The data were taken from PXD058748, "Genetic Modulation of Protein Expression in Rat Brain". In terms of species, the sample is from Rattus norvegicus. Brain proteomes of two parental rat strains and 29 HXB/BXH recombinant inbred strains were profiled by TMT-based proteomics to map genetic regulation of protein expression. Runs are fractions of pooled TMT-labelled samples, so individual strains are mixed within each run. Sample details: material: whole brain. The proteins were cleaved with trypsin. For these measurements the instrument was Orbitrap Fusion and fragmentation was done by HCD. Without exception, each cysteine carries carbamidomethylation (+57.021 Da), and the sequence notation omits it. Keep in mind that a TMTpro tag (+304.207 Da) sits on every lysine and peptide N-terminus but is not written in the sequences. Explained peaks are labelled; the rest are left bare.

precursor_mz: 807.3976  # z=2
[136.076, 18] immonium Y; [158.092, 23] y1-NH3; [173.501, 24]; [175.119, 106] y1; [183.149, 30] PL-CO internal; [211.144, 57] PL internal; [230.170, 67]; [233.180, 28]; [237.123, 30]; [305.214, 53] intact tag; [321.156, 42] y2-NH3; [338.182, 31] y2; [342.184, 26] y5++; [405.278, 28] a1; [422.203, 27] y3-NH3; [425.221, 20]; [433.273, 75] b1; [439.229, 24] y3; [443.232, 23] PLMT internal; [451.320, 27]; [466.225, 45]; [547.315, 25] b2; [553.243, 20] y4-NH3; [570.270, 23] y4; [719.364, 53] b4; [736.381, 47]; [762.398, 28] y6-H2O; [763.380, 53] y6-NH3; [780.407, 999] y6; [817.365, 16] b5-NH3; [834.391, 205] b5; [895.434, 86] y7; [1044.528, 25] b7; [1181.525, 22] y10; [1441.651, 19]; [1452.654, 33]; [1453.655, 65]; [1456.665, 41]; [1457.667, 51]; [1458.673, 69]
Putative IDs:
- QNGDDPLMTYR - high, 99%
Modified residues: only the fixed ones
Chemical formula: C62[13C]7H109N17[15N]2O23S
Error: -2.1 ppm
Matched intensity: 79%
Bonds covered: 9 of 10
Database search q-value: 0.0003